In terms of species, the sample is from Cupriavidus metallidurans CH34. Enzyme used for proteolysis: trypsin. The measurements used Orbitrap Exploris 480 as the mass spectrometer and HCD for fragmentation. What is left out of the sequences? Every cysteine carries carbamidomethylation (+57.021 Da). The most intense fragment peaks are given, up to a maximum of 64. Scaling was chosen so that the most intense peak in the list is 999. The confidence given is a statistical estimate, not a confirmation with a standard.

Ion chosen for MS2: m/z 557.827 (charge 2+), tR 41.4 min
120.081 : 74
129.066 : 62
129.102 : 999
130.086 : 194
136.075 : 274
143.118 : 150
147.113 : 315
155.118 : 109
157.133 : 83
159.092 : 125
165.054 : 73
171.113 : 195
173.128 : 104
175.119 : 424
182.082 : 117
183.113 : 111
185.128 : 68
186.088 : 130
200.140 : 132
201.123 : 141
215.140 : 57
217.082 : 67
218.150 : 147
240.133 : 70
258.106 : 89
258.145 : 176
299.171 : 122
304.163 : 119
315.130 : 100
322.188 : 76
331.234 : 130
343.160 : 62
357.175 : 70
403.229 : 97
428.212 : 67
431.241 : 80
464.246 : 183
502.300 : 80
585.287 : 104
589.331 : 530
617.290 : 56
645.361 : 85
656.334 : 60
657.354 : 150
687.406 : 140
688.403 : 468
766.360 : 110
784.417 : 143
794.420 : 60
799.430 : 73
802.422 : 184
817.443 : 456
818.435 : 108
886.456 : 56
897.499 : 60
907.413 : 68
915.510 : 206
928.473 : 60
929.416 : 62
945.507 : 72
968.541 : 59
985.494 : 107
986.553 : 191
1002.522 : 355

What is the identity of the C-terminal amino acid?
K = lysine.

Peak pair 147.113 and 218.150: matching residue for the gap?
For a gap of 71.037, the match is alanine (A), with residue mass 71.037.

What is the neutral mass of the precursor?
Neutral mass = 2 × (m/z − 1.00728) = 1113.639 Da.

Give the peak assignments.
y1 +K = 147.113, y2 +A = 218.150, y3 +L = 331.234, y7 = 687.406, y8 +D = 802.422, y9 +I = 915.510, y10 +A = 986.553, b2 +KA = 200.140, b8 = 784.417, b9 +L = 897.499, b10 +A = 968.541, y1-H2O = 129.102, y1-NH3 = 130.086, y2-NH3 = 201.123, b2-NH3 = 183.113, internal IDGG = 343.160, internal AIDG = 357.175

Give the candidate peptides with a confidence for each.
KAIDGGLELAK
Est. probability: 99%

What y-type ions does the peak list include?
y1, y2, y3, y7, y8, y9 and y10.

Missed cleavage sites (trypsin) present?
1 found, after K1.